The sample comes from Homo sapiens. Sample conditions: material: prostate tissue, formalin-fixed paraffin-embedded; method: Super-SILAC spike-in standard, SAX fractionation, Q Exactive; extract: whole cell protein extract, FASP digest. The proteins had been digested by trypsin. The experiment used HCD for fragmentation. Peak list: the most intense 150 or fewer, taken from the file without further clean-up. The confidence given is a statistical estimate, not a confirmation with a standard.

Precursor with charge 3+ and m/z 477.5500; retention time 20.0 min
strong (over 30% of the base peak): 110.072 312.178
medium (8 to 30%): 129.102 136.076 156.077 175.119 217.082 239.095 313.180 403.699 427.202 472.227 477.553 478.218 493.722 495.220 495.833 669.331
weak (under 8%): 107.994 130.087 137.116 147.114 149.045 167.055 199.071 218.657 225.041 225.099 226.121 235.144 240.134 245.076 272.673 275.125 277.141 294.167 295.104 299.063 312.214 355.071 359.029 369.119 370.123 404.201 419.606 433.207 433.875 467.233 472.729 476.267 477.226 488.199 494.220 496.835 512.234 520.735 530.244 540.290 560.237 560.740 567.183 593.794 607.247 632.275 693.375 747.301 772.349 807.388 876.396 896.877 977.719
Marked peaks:
| m/z | ion |
|---|---|
| 175.119 | y1 |
| 312.178 | y2 |
| 427.202 | y3 |
| 540.290 | y4 |
| 669.331 | y5 |
| 403.699 | y6 2+ |
| 472.227 | y7 2+ |
| 593.794 | y9 2+ |
| 245.076 | b2 |
| 488.199 | b4 |
| 560.237 | b9 2+ |
| 294.167 | y2-H2O |
| 520.735 | y8-H2O 2+ |
| 607.247 | b5-H2O |
| 493.722 | b8-H2O 2+ |
| 217.082 | a2 |
| 477.553 | precursor 3+ |
| 275.125 | internal HH |
| 495.220 | internal HELD |
| 110.072 | imm(H) |
| 313.180 | y2 iso1 |
| 404.201 | y6 2+ iso1 |
| 472.729 | y7 2+ iso1 |
| 494.220 | b8-H2O 2+ iso1 |
| 560.740 | b9 2+ iso1 |
Sequence: DEKN[Deamidated]HHELDHR
Confidence: 0.99
Mass error: -3.7 ppm
Cleavages seen: 8 of 10
Source protein: Transducin-like enhancer protein 3 (TLE3, Q04726)
Position in protein: 182-192
Protein's organism: Homo sapiens
Residues the ladder does not order: D1-E2, K3-N4